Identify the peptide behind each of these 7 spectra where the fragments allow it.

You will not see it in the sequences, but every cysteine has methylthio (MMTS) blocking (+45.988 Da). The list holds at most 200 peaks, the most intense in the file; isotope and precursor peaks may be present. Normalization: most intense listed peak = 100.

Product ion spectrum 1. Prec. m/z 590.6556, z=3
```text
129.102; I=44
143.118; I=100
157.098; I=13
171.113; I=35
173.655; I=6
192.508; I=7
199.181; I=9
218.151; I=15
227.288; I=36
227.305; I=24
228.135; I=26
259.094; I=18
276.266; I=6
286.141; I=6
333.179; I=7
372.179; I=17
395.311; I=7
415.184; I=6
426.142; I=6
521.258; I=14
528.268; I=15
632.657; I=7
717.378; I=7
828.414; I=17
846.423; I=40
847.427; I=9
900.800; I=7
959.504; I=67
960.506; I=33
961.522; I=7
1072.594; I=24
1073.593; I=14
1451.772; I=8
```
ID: GLGVEELILET[-18.0106]ISTDAK, probability 80% or GLGVEELILE[-18.0106]TISTDAK, probability 5%
The site of the modification is ambiguous.
Protein match: Probable disease resistance protein At5g45490 (At5g45490, Q9FHI7); Residues: 144-160; Precursor neutral mass: 1768.945 Da
Matched peaks under the best match: 143.118 is a2, 959.504 is y9, 129.102 is y1-H2O, 846.423 is y8, 171.113 is b2, 960.506 is y9 M+1, 228.135 is b3, 1072.594 is y10, 259.094 is internal EE, 372.179 is internal EEL, 828.414 is y8-H2O, 218.151 is y2, 521.258 is y5, 1073.593 is y10 M+1, 157.098 is internal GV, 847.427 is y8 M+1, 333.179 is y3, 717.378 is y7, 286.141 is internal GVE, 415.184 is internal GVEE

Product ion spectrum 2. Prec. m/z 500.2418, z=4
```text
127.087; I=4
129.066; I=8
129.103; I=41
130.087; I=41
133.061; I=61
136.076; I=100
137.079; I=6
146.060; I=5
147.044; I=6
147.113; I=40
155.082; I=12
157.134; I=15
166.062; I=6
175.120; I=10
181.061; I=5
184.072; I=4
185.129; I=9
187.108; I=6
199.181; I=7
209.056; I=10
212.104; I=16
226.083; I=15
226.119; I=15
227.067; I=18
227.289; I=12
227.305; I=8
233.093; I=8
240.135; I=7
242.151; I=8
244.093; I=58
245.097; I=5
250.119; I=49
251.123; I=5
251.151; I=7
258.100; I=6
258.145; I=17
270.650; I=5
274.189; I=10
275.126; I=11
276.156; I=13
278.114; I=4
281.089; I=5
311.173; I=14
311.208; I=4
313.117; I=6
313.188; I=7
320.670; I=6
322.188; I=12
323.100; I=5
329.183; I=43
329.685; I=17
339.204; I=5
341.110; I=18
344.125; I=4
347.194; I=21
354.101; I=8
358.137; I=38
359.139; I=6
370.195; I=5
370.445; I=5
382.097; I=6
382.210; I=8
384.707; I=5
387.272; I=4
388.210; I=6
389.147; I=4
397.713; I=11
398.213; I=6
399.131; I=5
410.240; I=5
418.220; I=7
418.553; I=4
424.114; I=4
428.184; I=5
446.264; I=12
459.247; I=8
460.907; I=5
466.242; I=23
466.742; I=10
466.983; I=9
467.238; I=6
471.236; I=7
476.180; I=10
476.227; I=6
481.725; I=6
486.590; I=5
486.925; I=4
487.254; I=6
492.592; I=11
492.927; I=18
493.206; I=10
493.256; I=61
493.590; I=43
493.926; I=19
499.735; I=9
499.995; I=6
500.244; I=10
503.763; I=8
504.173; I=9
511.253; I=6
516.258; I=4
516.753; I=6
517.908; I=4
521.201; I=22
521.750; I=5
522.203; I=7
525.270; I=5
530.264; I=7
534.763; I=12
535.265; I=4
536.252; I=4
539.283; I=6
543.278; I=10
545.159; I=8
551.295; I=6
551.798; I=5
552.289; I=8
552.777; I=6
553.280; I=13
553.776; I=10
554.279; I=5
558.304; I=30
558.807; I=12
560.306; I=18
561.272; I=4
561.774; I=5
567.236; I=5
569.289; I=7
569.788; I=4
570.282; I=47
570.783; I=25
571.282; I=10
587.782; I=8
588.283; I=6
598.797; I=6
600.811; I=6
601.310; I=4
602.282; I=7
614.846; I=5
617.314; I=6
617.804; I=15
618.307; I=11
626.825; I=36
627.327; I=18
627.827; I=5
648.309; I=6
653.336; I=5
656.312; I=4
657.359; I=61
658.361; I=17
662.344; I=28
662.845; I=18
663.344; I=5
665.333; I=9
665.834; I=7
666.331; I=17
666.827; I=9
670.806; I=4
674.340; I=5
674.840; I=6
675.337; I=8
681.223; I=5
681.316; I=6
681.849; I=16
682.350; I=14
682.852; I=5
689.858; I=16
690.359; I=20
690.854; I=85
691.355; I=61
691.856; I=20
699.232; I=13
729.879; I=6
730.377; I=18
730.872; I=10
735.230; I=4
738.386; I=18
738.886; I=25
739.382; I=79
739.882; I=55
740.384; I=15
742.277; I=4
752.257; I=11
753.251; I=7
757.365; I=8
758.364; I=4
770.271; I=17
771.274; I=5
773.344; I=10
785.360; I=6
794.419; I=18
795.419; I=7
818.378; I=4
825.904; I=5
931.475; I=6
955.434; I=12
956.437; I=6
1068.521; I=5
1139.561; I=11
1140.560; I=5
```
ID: no reliable match
Precursor neutral mass: 1996.938 Da

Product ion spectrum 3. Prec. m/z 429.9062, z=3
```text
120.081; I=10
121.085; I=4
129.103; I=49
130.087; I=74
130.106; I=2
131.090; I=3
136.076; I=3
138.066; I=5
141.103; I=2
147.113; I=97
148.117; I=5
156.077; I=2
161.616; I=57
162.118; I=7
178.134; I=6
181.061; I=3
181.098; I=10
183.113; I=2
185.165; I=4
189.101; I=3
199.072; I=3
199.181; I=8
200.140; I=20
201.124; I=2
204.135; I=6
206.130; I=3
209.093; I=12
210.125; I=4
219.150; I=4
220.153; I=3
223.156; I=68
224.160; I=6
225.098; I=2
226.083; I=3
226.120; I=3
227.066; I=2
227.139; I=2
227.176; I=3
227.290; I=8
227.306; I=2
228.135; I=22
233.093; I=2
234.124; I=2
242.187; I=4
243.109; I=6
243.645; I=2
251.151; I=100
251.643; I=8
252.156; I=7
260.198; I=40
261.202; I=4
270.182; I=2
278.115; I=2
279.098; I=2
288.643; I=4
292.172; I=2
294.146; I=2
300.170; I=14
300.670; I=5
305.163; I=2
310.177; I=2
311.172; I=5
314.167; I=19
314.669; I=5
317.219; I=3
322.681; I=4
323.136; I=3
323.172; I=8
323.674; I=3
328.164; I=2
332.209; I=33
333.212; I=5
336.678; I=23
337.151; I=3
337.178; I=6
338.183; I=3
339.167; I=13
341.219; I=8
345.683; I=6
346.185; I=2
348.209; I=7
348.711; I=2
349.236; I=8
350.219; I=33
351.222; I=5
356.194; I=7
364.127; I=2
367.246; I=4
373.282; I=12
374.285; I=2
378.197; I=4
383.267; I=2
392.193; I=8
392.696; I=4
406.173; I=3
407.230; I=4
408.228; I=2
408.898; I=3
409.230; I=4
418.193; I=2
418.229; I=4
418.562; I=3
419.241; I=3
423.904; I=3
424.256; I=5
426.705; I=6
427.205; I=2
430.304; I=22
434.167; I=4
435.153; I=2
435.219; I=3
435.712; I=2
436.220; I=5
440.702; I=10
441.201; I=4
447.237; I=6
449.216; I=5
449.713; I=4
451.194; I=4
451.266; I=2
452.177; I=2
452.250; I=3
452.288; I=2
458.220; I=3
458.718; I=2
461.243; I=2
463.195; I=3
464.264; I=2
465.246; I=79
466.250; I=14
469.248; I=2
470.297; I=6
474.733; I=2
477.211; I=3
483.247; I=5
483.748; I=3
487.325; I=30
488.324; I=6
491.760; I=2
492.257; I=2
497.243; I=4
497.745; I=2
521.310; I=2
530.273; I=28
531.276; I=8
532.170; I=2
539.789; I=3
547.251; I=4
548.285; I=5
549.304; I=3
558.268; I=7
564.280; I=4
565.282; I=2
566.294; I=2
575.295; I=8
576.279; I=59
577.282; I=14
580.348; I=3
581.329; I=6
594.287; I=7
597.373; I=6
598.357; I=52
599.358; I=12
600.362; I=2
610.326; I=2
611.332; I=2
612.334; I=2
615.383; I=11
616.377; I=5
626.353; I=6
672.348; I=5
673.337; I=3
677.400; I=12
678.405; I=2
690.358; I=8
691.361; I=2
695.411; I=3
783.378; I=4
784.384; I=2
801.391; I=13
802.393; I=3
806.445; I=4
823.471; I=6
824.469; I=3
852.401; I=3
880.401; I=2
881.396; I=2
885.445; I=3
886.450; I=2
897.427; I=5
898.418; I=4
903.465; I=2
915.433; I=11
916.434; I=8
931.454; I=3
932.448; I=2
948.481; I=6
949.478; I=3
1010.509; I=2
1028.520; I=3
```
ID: HLVDE[-18.0106]PQNLIK, probability 85%
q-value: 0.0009; Protein match: Albumin (ALB, P02769); Residues: 402-412; Precursor neutral mass: 1286.697 Da
Matched peaks: 251.151 is b2, 147.113 is y1, 465.246 is b4, 130.087 is y1-NH3, 223.156 is a2, 576.279 is b5, 598.357 is y5-NH3, 129.103 is y1-H2O, 260.198 is y2, 332.209 is b3-H2O, 350.219 is b3, 487.325 is y4, 228.135 is internal NL, 200.140 is internal NL-CO, 466.250 is b4 M+1, 577.282 is b5 M+1, 801.391 is b7, 599.358 is y5-NH3 M+1, 209.093 is internal E[-18.0106]P, 373.282 is y3, 915.433 is b8, 615.383 is y5, 181.098 is internal E[-18.0106]P-CO, 392.193 is b7-H2O^2+, 341.219 is internal NLI, 916.434 is b8 M+1, 199.181 is internal LI-CO, 356.194 is internal QNL, 348.209 is y6-NH3^2+, 558.268 is b5-H2O, 252.156 is b2 M+1, 488.324 is y4 M+1, 243.109 is internal QN, 470.297 is y4-NH3, 447.237 is b4-H2O, 823.471 is y7, 224.160 is a2 M+1, 148.117 is y1 M+1, 351.222 is b3 M+1, 333.212 is b3-H2O M+1, 449.216 is b8-H2O^2+, 548.285 is a5, 897.427 is b8-H2O, 451.194 is internal E[-18.0106]PQN, 449.713 is b8-H2O^2+ M+1, 242.187 is y2-H2O, 288.643 is b5^2+, 261.202 is y2 M+1, 783.378 is b7-H2O, 392.696 is b7-H2O^2+ M+1, 806.445 is y7-NH3, 802.393 is b7 M+1, 673.337 is b6, 131.090 is y1-NH3 M+1, 226.120 is internal PQ, 1028.520 is b9, 199.072 is internal DE[-18.0106]-CO, 458.220 is b8^2+, 337.151 is internal E[-18.0106]PQ, 423.904 is parent-H2O^3+, 824.469 is y7 M+1, 227.176 is internal LI, 695.411 is y6-NH3, 348.711 is y6-NH3^2+ M+1, 452.177 is internal DE[-18.0106]PQ, 130.106 is y1-H2O M+1, 458.718 is b8^2+ M+1, 374.285 is y3 M+1, 328.164 is b6-H2O^2+, 784.384 is b7-H2O M+1, 1010.509 is b9-H2O, 600.362 is y5-NH3 M+2, 227.066 is internal DE[-18.0106], 461.243 is y8-NH3^2+

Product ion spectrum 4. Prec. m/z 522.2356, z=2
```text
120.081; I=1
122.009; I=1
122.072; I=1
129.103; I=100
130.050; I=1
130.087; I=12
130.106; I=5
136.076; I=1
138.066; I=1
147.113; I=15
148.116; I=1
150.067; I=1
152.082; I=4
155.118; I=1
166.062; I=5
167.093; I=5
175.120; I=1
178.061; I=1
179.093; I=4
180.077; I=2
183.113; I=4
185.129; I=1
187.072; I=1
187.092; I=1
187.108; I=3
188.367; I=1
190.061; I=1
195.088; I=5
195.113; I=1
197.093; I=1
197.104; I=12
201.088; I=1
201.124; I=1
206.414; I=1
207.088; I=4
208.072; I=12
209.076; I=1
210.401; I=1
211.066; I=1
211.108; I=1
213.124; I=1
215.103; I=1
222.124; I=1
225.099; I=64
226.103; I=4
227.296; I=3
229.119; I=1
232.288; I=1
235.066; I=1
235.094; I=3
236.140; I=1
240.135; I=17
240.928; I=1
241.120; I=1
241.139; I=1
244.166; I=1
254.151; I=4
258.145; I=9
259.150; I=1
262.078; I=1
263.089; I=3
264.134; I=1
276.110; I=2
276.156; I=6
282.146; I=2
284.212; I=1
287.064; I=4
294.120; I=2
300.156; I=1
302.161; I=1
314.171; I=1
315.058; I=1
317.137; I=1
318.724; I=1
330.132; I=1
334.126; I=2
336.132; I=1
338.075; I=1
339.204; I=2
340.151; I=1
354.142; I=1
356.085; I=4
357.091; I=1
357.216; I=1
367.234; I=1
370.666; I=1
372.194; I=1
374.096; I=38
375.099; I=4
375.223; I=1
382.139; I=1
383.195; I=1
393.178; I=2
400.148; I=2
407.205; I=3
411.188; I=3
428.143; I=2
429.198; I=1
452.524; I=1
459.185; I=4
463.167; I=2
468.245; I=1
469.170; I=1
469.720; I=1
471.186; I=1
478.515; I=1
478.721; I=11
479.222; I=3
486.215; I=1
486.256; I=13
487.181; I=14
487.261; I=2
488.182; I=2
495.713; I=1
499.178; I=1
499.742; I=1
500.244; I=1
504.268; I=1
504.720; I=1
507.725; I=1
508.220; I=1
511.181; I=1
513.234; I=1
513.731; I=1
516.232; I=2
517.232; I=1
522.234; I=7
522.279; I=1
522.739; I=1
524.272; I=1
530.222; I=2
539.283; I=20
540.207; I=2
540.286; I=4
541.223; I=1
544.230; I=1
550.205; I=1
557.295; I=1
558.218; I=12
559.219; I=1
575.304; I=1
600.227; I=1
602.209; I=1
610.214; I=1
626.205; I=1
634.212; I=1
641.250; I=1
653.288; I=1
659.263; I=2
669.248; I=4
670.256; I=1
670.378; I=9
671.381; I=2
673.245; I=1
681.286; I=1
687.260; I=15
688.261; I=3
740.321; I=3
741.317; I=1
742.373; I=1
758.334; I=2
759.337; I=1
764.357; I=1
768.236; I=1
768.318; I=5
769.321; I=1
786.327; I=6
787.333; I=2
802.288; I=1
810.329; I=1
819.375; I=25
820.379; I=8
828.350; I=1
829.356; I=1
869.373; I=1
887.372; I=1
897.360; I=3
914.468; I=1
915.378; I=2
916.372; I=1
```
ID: SHCIAEVE[-18.0106]K, probability 90%
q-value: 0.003; Protein match: Albumin (ALB, P02769); Residues: 310-318; Precursor neutral mass: 1042.457 Da
Matched peaks: 129.103 is y1-H2O, 225.099 is b2, 374.096 is b3, 819.375 is y7, 539.283 is y5-H2O, 240.135 is y2-H2O, 687.260 is b6, 147.113 is y1, 487.181 is b4, 486.256 is y4, 197.104 is a2, 130.087 is y1-NH3, 558.218 is b5, 478.721 is y8^2+, 258.145 is y2, 670.378 is y6, 820.379 is y7 M+1, 522.234 is parent^2+, 786.327 is b7, 130.106 is y1-H2O M+1, 768.318 is b7-H2O, 207.088 is b2-H2O, 226.103 is b2 M+1, 356.085 is b3-H2O, 669.248 is b6-H2O, 375.099 is b3 M+1, 287.064 is internal HC, 459.185 is a4, 183.113 is internal VE[-18.0106]-CO, 540.286 is y5-H2O M+1, 479.222 is y8^2+ M+1, 688.261 is b6 M+1, 897.360 is b8, 411.188 is internal AEVE[-18.0106], 235.094 is internal CI-CO, 263.089 is internal CI, 659.263 is a6, 530.222 is a5, 758.334 is a7, 334.126 is internal CIA, 463.167 is internal CIAE, 282.146 is internal AEV-H2O, 540.207 is b5-H2O, 488.182 is b4 M+1, 487.261 is y4 M+1, 787.333 is b7 M+1, 400.148 is internal HCI, 339.204 is y3-H2O, 671.381 is y6 M+1, 557.295 is y5, 241.139 is y2-H2O M+1, 522.739 is parent^2+ M+1, 559.219 is b5 M+1, 469.170 is b4-H2O, 769.321 is b7-H2O M+1, 201.088 is internal AE, 229.119 is internal EV, 185.129 is internal IA, 340.151 is internal EVE[-18.0106], 513.234 is parent-H2O^2+, 211.108 is internal VE[-18.0106], 468.245 is y4-H2O, 670.256 is b6-H2O M+1, 259.150 is y2 M+1, 241.120 is y2-NH3, 759.337 is a7 M+1, 300.156 is internal AEV, 471.186 is internal HCIA, 314.171 is internal IAE, 357.091 is b3-H2O M+1, 513.731 is parent-H2O^2+ M+1, 201.124 is internal EV-CO, 148.116 is y1 M+1, 357.216 is y3, 469.720 is y8-H2O^2+

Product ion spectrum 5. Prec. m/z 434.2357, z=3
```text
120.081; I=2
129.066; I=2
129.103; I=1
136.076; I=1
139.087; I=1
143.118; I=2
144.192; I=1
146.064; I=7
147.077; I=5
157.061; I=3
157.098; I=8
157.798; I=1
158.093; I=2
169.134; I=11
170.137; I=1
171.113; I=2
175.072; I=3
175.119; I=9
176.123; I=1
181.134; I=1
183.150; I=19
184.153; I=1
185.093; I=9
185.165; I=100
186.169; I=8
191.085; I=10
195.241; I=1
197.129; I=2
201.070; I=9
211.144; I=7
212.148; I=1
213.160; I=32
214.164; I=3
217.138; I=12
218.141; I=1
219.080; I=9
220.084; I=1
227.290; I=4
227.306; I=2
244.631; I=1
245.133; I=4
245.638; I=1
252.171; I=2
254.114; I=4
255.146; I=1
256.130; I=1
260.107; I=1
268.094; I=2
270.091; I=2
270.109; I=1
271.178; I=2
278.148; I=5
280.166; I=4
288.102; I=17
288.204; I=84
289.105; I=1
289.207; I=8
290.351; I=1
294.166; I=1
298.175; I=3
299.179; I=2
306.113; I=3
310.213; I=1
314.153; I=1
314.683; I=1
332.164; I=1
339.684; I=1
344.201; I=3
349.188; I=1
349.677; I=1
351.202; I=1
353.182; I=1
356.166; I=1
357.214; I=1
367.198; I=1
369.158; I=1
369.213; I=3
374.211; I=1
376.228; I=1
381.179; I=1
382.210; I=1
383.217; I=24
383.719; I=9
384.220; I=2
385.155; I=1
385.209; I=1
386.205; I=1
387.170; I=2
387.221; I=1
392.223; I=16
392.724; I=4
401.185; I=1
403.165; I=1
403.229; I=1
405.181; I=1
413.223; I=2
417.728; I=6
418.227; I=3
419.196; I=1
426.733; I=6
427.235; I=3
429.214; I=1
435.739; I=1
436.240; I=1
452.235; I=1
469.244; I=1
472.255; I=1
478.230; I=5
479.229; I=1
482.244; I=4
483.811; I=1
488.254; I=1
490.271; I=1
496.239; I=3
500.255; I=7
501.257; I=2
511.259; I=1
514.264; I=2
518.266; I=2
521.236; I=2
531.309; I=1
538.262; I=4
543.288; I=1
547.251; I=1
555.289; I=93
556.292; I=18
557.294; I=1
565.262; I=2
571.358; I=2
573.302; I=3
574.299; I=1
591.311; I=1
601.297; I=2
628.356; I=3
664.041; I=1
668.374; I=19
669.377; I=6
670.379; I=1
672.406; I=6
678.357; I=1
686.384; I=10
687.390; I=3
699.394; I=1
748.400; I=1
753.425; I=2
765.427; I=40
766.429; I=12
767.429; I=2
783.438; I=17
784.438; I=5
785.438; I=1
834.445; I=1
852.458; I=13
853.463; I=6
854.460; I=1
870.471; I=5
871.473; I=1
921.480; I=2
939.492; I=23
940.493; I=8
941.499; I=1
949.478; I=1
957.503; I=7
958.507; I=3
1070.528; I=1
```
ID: VIMSSPLST[-18.0106]DLR, probability 50% or VIMSSPLS[-18.0106]TDLR, probability 35%
The site of the modification is ambiguous.
Protein match: Large ribosomal subunit protein uL24z (RPL26A, P51414); Residues: 28-39; Precursor neutral mass: 1299.685 Da
Matched peaks under the best match: 185.165 is a2, 555.289 is y5-H2O, 288.204 is y2, 765.427 is y7-H2O, 213.160 is b2, 383.217 is y7-H2O^2+, 939.492 is y9-H2O, 183.150 is internal PL-CO, 668.374 is y6-H2O, 556.292 is y5-H2O M+1, 288.102 is internal MSS-H2O, 783.438 is y7, 392.223 is y7^2+, 852.458 is y8-H2O, 217.138 is internal IM-CO, 766.429 is y7-H2O M+1, 191.085 is internal MS-CO, 686.384 is y6, 175.119 is y1, 383.719 is y7-H2O^2+ M+1, 185.093 is internal SP, 219.080 is internal MS, 201.070 is internal MS-H2O, 289.207 is y2 M+1, 940.493 is y9-H2O M+1, 157.098 is internal SP-CO, 186.169 is a2 M+1, 957.503 is y9, 211.144 is internal PL, 500.255 is b5-H2O, 853.463 is y8-H2O M+1, 426.733 is y8-H2O^2+, 669.377 is y6-H2O M+1, 784.438 is y7 M+1, 278.148 is y5-H2O^2+, 870.471 is y8, 147.077 is internal SS-CO, 245.133 is internal IM, 280.166 is internal SPL-H2O, 392.724 is y7^2+ M+1, 344.201 is b3, 306.113 is internal MSS, 573.302 is y5, 687.390 is y6 M+1, 496.239 is internal PLST[-18.0106]D, 298.175 is internal SPL, 958.507 is y9 M+1, 175.072 is internal SS, 157.061 is internal SS-H2O, 214.164 is b2 M+1, 427.235 is y8-H2O^2+ M+1, 501.257 is b5-H2O M+1, 271.178 is y2-NH3, 158.093 is y1-NH3, 518.266 is b5, 413.223 is b4-H2O, 384.220 is y7-H2O^2+ M+2, 767.429 is y7-H2O M+2, 1070.528 is y10-H2O, 557.294 is y5-H2O M+2, 871.473 is y8 M+1, 941.499 is y9-H2O M+2, 184.153 is internal PL-CO M+1, 403.165 is internal MSSP, 670.379 is y6-H2O M+2, 403.229 is y3, 289.105 is internal MSS-H2O M+1, 419.196 is internal IMSS, 386.205 is y3-NH3, 490.271 is a5, 385.209 is internal SSPL, 332.164 is internal IMS, 176.123 is y1 M+1, 785.438 is y7 M+2, 212.148 is internal PL M+1, 854.460 is y8-H2O M+2, 218.141 is internal IM-CO M+1, 469.244 is y4-NH3, 314.153 is internal IMS-H2O, 220.084 is internal MS M+1

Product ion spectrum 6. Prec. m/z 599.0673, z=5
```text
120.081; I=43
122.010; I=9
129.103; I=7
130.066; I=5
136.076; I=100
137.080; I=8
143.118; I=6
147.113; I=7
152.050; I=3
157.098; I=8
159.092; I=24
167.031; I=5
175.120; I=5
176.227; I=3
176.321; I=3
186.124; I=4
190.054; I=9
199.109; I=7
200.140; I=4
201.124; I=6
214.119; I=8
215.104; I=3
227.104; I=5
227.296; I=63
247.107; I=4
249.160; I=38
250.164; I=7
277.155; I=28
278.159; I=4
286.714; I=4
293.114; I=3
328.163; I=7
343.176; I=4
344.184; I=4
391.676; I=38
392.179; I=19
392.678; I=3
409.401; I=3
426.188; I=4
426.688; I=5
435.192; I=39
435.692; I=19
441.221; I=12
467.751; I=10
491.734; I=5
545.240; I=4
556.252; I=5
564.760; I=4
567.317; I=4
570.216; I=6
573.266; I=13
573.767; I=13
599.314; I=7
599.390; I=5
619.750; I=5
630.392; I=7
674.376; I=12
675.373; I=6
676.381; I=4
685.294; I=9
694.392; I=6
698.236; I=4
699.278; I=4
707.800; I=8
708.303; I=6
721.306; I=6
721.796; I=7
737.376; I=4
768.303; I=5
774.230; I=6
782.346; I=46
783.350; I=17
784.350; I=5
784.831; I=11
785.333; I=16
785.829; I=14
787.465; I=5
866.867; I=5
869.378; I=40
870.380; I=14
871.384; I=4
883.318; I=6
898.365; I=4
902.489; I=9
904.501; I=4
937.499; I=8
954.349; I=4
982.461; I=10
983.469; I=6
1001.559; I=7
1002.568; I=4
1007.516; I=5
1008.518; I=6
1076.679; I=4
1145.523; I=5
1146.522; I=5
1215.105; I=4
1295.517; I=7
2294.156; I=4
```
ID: VGWSDEISPENGFQYIYLSPEDHER with an aluminium ion in place of three protons (+23.958 Da) (unlocalised), probability 90%
Precursor neutral mass: 2990.300 Da
Matched peaks: 136.076 is immonium Y, 782.346 is y6, 120.081 is immonium F, 869.378 is y7, 435.192 is y7^2+, 391.676 is y6^2+, 249.160 is internal YI-CO, 277.155 is internal YI, 159.092 is immonium W, 392.179 is y6^2+ M+1, 435.692 is y7^2+ M+1, 783.350 is y6 M+1, 870.380 is y7 M+1, 573.767 is y9^2+ M+1, 573.266 is y9^2+, 441.221 is y3, 982.461 is y8, 685.294 is y5, 157.098 is b2, 137.080 is immonium Y M+1, 129.103 is a2, 1295.517 is b12, 250.164 is internal YI-CO M+1, 199.109 is internal PE-CO, 201.124 is internal IS, 983.469 is y8 M+1, 556.252 is y4, 784.350 is y6 M+2, 1145.523 is y9, 175.120 is y1, 491.734 is y8^2+, 227.104 is internal PE, 1146.522 is y9 M+1, 426.188 is y7-H2O^2+, 545.240 is b5, 698.236 is b6, 871.384 is y7 M+2, 343.176 is b3, 278.159 is internal YI M+1, 392.678 is y6^2+ M+2

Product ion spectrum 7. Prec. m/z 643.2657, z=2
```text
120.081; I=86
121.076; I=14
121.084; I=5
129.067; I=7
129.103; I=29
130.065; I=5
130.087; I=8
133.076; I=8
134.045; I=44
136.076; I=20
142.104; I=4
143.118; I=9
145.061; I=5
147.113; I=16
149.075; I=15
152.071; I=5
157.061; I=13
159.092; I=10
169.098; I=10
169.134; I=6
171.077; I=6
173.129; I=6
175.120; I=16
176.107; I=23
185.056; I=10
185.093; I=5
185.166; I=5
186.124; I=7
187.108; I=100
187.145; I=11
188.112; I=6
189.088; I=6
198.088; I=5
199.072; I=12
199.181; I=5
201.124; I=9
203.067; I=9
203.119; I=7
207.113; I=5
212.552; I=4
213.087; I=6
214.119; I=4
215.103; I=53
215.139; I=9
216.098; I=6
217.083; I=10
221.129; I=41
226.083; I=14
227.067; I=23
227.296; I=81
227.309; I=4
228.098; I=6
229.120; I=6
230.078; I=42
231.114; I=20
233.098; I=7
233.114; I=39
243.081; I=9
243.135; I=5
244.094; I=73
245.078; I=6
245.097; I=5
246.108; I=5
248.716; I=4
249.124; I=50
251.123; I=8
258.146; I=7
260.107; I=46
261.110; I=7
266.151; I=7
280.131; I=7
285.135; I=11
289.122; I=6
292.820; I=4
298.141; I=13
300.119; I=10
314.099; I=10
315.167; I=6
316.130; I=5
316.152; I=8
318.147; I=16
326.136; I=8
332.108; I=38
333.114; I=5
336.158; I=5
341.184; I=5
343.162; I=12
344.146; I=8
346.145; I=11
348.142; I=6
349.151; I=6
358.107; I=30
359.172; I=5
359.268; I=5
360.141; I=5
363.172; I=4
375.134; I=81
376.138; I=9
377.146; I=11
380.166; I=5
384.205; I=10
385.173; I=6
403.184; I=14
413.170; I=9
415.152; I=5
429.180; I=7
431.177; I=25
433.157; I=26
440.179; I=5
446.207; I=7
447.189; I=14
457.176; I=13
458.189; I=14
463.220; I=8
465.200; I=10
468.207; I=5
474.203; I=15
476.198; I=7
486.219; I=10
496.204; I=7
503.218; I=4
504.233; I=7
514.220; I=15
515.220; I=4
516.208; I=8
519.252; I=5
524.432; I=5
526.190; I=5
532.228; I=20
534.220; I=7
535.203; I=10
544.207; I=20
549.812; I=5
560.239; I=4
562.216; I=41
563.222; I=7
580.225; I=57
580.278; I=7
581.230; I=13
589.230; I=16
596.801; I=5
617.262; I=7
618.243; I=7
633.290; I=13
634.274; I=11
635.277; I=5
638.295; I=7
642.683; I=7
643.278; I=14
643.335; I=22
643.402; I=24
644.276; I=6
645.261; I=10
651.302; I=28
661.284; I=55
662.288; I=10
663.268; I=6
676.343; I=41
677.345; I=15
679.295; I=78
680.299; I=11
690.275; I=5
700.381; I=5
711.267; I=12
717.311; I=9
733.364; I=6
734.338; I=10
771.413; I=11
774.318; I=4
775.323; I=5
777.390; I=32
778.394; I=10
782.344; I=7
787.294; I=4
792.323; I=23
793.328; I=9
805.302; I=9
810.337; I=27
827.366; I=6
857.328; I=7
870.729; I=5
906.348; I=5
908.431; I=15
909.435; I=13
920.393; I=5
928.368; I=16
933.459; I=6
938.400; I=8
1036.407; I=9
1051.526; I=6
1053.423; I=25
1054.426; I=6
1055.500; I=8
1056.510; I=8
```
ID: FTSEDVMQN[+0.9840]VD, probability 95%
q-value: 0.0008; Protein match: Large ribosomal subunit protein uL24z (RPL26A, P51414); Residues: 136-146; Precursor neutral mass: 1284.517 Da
Matched peaks: 120.081 is immonium F, 375.134 is internal MQN[+0.9840], 679.295 is b6, 580.225 is b5, 661.284 is b6-H2O, 215.103 is y2-H2O, 249.124 is b2, 134.045 is y1, 221.129 is a2, 562.216 is b5-H2O, 233.114 is y2, 332.108 is internal SED, 651.302 is a6, 810.337 is b7, 433.157 is internal TSED, 431.177 is internal SEDV, 1053.423 is b9, 792.323 is b7-H2O, 231.114 is b2-H2O, 318.147 is b3-H2O, 589.230 is y5-H2O, 474.203 is internal DVMQ, 447.189 is b4-H2O, 458.189 is y4-H2O, 581.230 is b5 M+1, 343.162 is internal QN[+0.9840]V, 346.145 is internal DVM, 680.299 is b6 M+1, 662.288 is b6-H2O M+1, 314.099 is internal SED-H2O, 465.200 is b4, 376.138 is internal MQN[+0.9840] M+1, 793.328 is b7-H2O M+1, 938.400 is b8, 344.146 is internal EDV, 326.136 is internal EDV-H2O, 782.344 is a7, 476.198 is y4, 563.222 is b5-H2O M+1, 1054.426 is b9 M+1, 348.142 is y3, 336.158 is b3, 121.084 is immonium F M+1, 920.393 is b8-H2O, 333.114 is internal SED M+1

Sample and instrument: The sample was prepared from Arabidopsis thaliana. Recorded for this sample: strain: Col-0; material: seedlings, 7-day-old; extract: streptavidin pull-down of biotinylated proteins, on-bead trypsin digest. The protease used was trypsin. How were the spectra acquired? On Orbitrap Exploris 480, using HCD.